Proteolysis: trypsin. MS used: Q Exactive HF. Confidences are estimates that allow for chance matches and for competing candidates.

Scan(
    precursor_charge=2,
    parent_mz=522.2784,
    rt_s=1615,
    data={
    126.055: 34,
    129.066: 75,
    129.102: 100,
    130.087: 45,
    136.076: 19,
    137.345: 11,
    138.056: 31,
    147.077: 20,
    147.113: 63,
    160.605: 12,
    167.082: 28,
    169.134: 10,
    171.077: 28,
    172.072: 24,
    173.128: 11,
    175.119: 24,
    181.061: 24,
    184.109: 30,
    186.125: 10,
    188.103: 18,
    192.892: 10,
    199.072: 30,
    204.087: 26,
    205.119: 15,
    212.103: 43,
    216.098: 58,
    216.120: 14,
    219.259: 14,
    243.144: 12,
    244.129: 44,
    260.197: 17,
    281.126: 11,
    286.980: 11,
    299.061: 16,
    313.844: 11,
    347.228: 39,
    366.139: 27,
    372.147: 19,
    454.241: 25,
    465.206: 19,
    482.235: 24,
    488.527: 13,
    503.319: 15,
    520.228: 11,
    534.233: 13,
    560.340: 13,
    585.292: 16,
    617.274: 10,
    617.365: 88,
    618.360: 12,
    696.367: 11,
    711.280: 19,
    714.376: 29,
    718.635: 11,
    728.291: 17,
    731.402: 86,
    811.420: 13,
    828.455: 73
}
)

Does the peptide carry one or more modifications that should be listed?
No, there is none to report.

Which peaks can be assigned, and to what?
  147.113 y1+
  260.197 y2+
  347.228 y3+
  503.319 y5+
  560.340 y6+
  617.365 y7+
  731.402 y8+
  828.455 y9+
  216.098 b2+
  129.102 y1-H2O+
  130.087 y1-NH3+
  714.376 y8-NH3+
  199.072 b2-NH3+
  188.103 a2+
  172.072 int(GGG)
  244.129 int(GVS)
  482.235 int(PNGGGV)

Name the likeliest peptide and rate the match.
TNPNGGGVSIK [0.99]

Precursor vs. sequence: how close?
A theoretical m/z of 522.2776 puts the error at +1.5 ppm.

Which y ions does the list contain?
y1, y2, y3, y5, y6, y7, y8 and y9.